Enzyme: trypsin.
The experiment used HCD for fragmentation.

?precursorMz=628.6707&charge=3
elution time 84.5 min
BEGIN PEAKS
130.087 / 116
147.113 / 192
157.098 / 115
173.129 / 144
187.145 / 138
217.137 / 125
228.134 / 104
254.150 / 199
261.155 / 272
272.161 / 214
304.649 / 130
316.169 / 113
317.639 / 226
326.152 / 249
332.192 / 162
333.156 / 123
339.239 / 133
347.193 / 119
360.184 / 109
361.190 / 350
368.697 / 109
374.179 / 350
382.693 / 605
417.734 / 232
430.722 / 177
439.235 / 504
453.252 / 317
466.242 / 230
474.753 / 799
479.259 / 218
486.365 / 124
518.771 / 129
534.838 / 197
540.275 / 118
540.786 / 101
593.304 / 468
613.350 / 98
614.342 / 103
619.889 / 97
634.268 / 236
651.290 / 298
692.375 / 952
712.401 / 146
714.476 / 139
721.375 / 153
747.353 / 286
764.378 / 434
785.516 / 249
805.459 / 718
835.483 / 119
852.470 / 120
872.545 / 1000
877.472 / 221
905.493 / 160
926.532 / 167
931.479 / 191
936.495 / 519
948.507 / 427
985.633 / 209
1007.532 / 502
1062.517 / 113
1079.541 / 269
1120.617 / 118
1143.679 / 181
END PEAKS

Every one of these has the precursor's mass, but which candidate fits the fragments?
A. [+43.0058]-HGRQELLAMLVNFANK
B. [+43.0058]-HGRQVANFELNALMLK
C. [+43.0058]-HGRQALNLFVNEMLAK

Pick A, [+43.0058]-HGRQELLAMLVNFANK. Ion types: b and y; matched: 21 for A, 2 for B and 3 for C.

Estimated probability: 0.99
Peak annotations:
147.113 → y1
261.155 → y2
332.192 → y3
479.259 → y4
593.304 → y5
692.375 → y6
805.459 → y7
936.495 → y8
1007.532 → y9
1120.617 → y10
852.470 → y15++
651.290 → b5
326.152 → b5++
764.378 → b6
382.693 → b6++
877.472 → b7
439.235 → b7++
948.507 → b8
474.753 → b8++
1079.541 → b9
540.275 → b9++
130.087 → y1-NH3
634.268 → b5-NH3
317.639 → b5-NH3++
747.353 → b6-NH3
374.179 → b6-NH3++
430.722 → b7-NH3++
931.479 → b8-NH3
466.242 → b8-NH3++
1062.517 → b9-NH3
316.169 → internal LAM
333.156 → internal NFA
361.190 → internal VNF